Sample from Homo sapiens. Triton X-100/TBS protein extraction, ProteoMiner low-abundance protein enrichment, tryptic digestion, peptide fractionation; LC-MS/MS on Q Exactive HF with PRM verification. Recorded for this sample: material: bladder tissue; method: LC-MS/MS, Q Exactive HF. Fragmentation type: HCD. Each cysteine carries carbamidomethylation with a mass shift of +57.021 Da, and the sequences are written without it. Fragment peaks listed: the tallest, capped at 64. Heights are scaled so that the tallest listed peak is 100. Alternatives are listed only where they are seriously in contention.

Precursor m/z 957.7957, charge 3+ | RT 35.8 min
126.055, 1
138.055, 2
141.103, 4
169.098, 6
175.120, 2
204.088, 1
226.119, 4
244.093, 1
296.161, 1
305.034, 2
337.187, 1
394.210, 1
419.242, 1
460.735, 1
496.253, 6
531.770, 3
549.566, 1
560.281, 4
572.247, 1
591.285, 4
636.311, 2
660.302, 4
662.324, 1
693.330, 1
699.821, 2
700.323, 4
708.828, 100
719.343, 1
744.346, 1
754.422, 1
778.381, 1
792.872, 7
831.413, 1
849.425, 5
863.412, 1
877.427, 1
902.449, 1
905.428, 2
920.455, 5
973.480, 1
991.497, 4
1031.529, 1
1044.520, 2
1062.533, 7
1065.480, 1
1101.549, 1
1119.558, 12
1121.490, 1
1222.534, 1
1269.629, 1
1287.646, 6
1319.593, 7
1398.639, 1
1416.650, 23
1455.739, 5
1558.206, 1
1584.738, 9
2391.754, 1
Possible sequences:
1) AAGGPGPGAGGVAAAGPAPAPPTGGSGGSGAGGSGSAR, probability 0.90
Elemental formula: C117H187N41O44
Precursor mass error: -0.1 ppm
Bonds covered: 17 of 37
From protein: Oxysterol-binding protein 1 (OSBP, P22059)
Location: 54-91
Observed mass: 2870.365 Da
Residues the ladder does not order: A1-A9, G11-V12, P17-A18, G24-S29, G32-A37
Peak annotations: 175.120 [y1 +R], 591.285 [y7], 662.324 [y8 +A], 719.343 [y9 +G], 1121.490 [y15], 1222.534 [y16 +T], 1319.593 [y17 +P], 660.302 [y17++], 1416.650 [y18 +P], 708.828 [y18++], 744.346 [y19++ +A], 1584.738 [y20 +P], 792.872 [y20++], 905.428 [y23++ +GPA], 636.311 [b9], 693.330 [b10 +G], 849.425 [b12 +GV], 920.455 [b13 +A], 991.497 [b14 +A], 1062.533 [b15 +A], 1119.558 [b16 +G], 1287.646 [b18 +PA], 1455.739 [b20 +PA], 1398.639 [y18-H2O], 699.821 [y18-H2O++], 831.413 [b12-H2O], 902.449 [b13-H2O], 973.480 [b14-H2O], 1044.520 [b15-H2O], 1101.549 [b16-H2O], 1269.629 [b18-H2O], 141.103 [PA-CO internal], 169.098 [PA internal], 226.119 [PGA internal], 296.161 [PPT internal], 337.187 [PAPA internal]